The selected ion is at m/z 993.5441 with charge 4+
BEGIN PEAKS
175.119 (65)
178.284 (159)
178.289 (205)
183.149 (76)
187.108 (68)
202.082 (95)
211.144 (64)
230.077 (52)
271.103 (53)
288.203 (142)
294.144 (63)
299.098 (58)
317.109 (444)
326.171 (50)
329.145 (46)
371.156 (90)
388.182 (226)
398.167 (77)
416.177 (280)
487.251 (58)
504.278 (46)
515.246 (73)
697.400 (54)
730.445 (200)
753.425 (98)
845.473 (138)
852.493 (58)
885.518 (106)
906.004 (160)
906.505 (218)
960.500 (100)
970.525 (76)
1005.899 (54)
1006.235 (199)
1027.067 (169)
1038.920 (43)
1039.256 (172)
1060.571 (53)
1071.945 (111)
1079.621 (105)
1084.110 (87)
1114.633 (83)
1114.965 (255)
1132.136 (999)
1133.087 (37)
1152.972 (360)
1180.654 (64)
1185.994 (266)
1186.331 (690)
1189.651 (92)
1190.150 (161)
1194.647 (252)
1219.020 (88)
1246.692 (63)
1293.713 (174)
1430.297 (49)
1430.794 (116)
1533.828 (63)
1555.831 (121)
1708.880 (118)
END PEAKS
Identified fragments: 175.119 y1, 288.203 y2, 504.278 y4, 730.445 y6, 845.473 y7, 960.500 y8, 1555.831 y14, 906.004 y16++, 970.525 y17++, 1027.067 y18++, 1132.136 y20++, 1189.651 y21++, 1430.297 y26++, 1005.899 y27+++, 1038.920 y28+++, 1071.945 y29+++, 1114.633 y30+++, 1152.972 y31+++, 1185.994 y32+++, 1219.020 y33+++, 202.082 b3, 317.109 b4, 416.177 b5, 515.246 b6, 1708.880 b17, 487.251 y4-NH3, 1180.654 y21-H2O++, 299.098 b4-H2O, 398.167 b5-H2O, 388.182 a5, 183.149 internal PI-CO, 211.144 internal PI, 230.077 internal GGD, 326.171 internal LDP, 329.145 internal GGDV, 906.505 y16++ isotope, 1114.965 y30+++ isotope, 1186.331 y32+++ isotope, 1190.150 y21++ isotope, 1430.794 y26++ isotope
Plausible peptides: {"SGGDVVDQVVRPTGLLDPIIEVRPVATQVDDLLSEIR": "near certain, 99%"}
Theoretical neutral mass: 3970.1375 Da
Mass error: +2.5 ppm
Explained intensity: 75%
Source protein: UvrABC system protein B (uvrB, P0A8F9)
Measured neutral mass: 3970.147 Da

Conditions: The sample was obtained from Escherichia coli. The sample: run type: fraction series; strain: K12; material: affinity pull-down eluate from cell lysate; genotype: SPA-tagged nusG; treatment: anti-FLAG pull-down, bait NusG; extract: sulfo-SDA crosslinked tryptic peptides, peptide size exclusion fraction; fraction: SEC fraction 06. enzyme=trypsin. The spectra were recorded on Orbitrap Fusion Lumos.